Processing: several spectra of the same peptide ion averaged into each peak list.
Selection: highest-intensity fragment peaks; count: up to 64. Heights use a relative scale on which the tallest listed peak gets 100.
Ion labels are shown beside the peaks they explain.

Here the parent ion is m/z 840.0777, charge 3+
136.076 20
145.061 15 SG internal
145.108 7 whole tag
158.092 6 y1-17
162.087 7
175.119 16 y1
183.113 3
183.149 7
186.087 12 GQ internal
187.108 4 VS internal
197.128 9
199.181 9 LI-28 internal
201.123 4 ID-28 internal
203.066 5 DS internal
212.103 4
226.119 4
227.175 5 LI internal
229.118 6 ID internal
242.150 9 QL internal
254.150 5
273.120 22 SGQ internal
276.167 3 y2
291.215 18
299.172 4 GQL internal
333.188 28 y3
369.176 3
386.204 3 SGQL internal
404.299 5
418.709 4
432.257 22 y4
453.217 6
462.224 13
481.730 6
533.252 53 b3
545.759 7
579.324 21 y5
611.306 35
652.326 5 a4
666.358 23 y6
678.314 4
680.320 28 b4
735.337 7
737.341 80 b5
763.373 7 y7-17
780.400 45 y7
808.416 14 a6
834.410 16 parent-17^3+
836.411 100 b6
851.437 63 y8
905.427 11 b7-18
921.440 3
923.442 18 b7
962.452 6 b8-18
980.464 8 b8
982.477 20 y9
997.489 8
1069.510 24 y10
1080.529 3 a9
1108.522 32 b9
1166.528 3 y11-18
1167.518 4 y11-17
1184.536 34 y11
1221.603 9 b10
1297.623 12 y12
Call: [+144.1021]-LC[+57.0215]DFGVSGQLIDSMANSFVGTR (99%)
Chemical formula: C105[13C]3H172N29[15N]O35S2
Matched intensity: 82%
Stretches of unproven order: L1-D3

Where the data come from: The sample was taken from Plasmodium falciparum. Dissociation method: HCD.